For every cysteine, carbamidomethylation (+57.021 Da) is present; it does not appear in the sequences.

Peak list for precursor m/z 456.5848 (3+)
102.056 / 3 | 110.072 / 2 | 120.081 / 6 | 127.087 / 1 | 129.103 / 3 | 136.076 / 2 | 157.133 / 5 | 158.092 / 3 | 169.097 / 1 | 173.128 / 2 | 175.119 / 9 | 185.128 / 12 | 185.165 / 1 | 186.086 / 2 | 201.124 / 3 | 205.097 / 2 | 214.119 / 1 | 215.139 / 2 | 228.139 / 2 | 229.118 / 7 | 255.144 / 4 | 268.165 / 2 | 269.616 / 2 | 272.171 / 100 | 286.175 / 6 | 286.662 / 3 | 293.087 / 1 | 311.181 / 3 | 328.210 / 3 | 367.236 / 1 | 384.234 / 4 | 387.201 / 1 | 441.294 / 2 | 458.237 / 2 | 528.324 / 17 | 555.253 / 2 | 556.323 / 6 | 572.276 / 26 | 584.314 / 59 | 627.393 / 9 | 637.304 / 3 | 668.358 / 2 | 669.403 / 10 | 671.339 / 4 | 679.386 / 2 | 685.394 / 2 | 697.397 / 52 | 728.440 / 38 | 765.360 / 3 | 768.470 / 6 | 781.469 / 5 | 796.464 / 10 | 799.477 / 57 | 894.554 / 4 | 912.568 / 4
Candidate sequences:
* RQVAELVNADPR	almost certain, 99%
Modified residues: none
Molecular formula: C57H98N20O19
Theoretical neutral mass: 1366.7317 Da
Mass error: +0.6 ppm
Matched intensity: 58%
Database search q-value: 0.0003
Protein: Cysteine desulfurase IscS (iscS, Q9HXI8)
Location: 56-67
Residues the ladder does not order: R1-V3
Peaks accounted for:
102.056 / 3 imm(E) | 110.072 / 2 unknown | 120.081 / 6 unknown | 127.087 / 1 unknown | 129.103 / 3 unknown | 136.076 / 2 unknown | 157.133 / 5 unknown | 158.092 / 3 y1-NH3 | 169.097 / 1 unknown | 173.128 / 2 unknown | 175.119 / 9 y1 | 185.128 / 12 unknown | 185.165 / 1 unknown | 186.086 / 2 int. NA | 201.124 / 3 unknown | 205.097 / 2 unknown | 214.119 / 1 int. VN | 215.139 / 2 unknown | 228.139 / 2 b4 2+ | 229.118 / 7 unknown | 255.144 / 4 y2-NH3 | 268.165 / 2 unknown | 269.616 / 2 unknown | 272.171 / 100 y2 | 286.175 / 6 unknown | 286.662 / 3 unknown | 293.087 / 1 unknown | 311.181 / 3 unknown | 328.210 / 3 unknown | 367.236 / 1 unknown | 384.234 / 4 b3 | 387.201 / 1 y3 | 441.294 / 2 unknown | 458.237 / 2 y4 | 528.324 / 17 unknown | 555.253 / 2 y5-NH3 | 556.323 / 6 a5 | 572.276 / 26 y5 | 584.314 / 59 b5 | 627.393 / 9 unknown | 637.304 / 3 unknown | 668.358 / 2 unknown | 669.403 / 10 a6 | 671.339 / 4 unknown | 679.386 / 2 b6-H2O | 685.394 / 2 unknown | 697.397 / 52 b6 | 728.440 / 38 unknown | 765.360 / 3 unknown | 768.470 / 6 a7 | 781.469 / 5 unknown | 796.464 / 10 b7 | 799.477 / 57 unknown | 894.554 / 4 unknown | 912.568 / 4 unknown

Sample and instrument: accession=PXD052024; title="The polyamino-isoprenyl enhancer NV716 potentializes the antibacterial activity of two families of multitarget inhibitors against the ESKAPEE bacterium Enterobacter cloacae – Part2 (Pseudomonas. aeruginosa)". This one is from Pseudomonas aeruginosa BWHPSA046. Experimental condition: strain: PAO1; material: total cell lysate; extract: streptavidin enrichment of desthiobiotin-clicked proteins. Digest: trypsin. The measurements were made on Q Exactive Plus. Where isotope peaks gave a fragment's charge, it was converted to its singly charged m/z.